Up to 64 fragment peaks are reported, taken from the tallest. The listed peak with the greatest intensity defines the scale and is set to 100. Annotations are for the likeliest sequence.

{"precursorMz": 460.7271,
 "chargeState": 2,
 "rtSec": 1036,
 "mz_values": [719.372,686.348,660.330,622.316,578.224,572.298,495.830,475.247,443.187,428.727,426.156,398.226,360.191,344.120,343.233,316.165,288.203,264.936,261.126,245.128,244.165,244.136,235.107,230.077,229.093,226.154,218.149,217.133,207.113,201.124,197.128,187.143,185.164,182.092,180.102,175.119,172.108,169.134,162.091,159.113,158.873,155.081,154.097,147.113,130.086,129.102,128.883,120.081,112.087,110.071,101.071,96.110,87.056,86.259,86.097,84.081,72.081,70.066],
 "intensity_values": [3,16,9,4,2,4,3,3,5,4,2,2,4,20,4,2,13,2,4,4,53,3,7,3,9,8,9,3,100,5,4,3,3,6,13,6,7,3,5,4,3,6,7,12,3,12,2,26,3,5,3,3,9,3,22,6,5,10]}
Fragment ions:
70.066 → immonium P
72.081 → immonium V
84.081 → immonium K-NH3
87.056 → immonium N
120.081 → immonium F
129.102 → y1-H2O
130.086 → y1-NH3
147.113 → y1
169.134 → internal-VP-CO
197.128 → internal-VP
207.113 → a2
226.154 → y2-H2O
229.093 → internal-NN
230.077 → internal-ND
235.107 → b2
244.165 → y2
343.233 → y3
344.120 → internal-NND
443.187 → internal-NNDV
572.298 → y5
578.224 → b5
686.348 → y6
Sequence: SFNNDVPK [confident, 98%]
Modified residues: none; Molecular formula: C40H61N11O14; Theoretical neutral mass: 919.4399 Da; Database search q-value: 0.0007; Source protein: mitochondrial processing peptidase (ASPBRDRAFT_52481, A0A1L9URW4); Organism: Aspergillus brasiliensis; Observed mass: 919.440 Da; Order not shown by the fragments: S1-F2, N4-D5

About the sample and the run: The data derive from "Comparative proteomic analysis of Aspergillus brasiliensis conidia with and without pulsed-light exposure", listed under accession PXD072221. Sample source (organism): Aspergillus brasiliensis CBS 101740. Experimental condition: strain: CBS 101740; material: conidia; treatment: untreated control; dose: 0 J/cm2. The proteins were cleaved with trypsin. MS used: Q Exactive HF.